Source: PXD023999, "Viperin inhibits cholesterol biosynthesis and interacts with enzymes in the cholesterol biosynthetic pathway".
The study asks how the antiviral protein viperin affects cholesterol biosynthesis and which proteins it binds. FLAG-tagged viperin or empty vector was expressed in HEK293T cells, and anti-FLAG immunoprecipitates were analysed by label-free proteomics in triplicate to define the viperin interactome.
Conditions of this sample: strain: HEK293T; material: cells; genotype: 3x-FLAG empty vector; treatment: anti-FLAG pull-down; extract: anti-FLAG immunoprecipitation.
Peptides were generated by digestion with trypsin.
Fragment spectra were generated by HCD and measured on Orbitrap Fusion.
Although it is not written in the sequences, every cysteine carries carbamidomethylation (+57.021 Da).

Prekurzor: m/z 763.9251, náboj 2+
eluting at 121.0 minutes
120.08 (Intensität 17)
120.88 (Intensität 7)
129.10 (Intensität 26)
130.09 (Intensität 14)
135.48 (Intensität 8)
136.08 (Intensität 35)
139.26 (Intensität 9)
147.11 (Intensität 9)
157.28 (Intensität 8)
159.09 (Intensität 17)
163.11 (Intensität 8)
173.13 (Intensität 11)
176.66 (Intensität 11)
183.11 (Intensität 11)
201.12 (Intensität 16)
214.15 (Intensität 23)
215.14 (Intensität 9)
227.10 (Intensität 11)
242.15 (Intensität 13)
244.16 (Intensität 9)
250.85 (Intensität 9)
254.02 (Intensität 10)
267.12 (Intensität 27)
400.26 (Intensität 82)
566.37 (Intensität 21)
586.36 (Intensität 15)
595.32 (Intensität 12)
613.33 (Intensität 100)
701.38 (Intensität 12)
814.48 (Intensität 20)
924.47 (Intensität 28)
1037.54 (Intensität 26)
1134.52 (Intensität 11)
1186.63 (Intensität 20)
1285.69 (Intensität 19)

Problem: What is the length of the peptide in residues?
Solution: 15 residues long.

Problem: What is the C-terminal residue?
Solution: K, that is, lysine.

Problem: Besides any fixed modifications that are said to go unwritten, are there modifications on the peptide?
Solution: No, none to report.

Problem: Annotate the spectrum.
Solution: 147.11 = y1 +K | 400.26 = y4 +PGV | 586.36 = y6 +SV | 701.38 = y7 +D | 814.48 = y8 +L | 1186.63 = y12 | 1285.69 = y13 +V | 242.15 = b2 +QL | 129.10 = y1-H2O | 130.09 = y1-NH3 | 924.47 = b9-NH3 | 214.15 = a2

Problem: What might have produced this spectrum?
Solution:
  QLVSDGLLDSVPGVK	very strong, 99%

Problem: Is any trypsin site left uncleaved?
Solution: There are none.

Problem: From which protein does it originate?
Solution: BEN domain-containing protein 3 (BEND3, Q5T5X7), residues 59 to 73.

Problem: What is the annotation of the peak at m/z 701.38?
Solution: The ion y7 accounts for m/z 701.38: the last 7 residues (DSVPGVK), charge 1+.